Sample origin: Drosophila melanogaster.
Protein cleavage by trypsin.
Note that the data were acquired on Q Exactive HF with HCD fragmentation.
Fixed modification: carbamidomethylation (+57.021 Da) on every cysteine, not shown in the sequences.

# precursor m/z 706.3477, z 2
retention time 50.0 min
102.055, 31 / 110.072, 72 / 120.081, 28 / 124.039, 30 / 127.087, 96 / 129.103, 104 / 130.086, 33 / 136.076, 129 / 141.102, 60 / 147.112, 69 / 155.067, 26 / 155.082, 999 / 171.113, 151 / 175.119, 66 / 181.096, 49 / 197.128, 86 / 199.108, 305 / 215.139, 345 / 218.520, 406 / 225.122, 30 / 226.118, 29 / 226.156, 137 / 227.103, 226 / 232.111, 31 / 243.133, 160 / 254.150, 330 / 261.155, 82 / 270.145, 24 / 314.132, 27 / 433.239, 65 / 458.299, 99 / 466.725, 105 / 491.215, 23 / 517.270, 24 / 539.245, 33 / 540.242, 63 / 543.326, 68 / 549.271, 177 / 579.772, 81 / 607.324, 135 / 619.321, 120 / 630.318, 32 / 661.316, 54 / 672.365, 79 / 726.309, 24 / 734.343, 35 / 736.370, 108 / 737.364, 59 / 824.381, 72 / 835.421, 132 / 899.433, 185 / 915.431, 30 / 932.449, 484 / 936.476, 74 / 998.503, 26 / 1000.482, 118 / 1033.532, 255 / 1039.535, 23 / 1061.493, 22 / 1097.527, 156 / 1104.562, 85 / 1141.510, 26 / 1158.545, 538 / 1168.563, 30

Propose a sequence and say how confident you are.
PGVPEPTDWTANK - 0.99

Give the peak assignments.
  155.08 b2
  1158.55 y10
  932.45 y8
  254.15 b3
  199.11 int PT
  227.10 int PE
  171.11 int PT-CO
  226.16 a3
  619.32 y5
  466.73 y8++
  129.10 y1-H2O
  127.09 a2
  197.13 int VP
  261.16 y2
  579.77 y10++
  147.11 y1
  433.24 y4
  181.10 int PT-H2O
  734.34 y6
  130.09 y1-NH3
  102.06 imm. E
  915.43 y8-NH3
  314.13 int PTD
  1141.51 y10-NH3
  726.31 int PEPTDW
  1061.49 y9

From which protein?
Bent, isoform F (bt, D1YSG0), residues 4587 to 4599.

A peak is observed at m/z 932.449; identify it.
m/z 932.449, ion y8, the last 8 residues (PTDWTANK), charge 1+.

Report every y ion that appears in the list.
y1, y2, y4, y5, y6, y8, y9 and y10.

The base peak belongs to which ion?
At m/z 155.082: b2, corresponding to the first 2 residues (PG), charge 1+.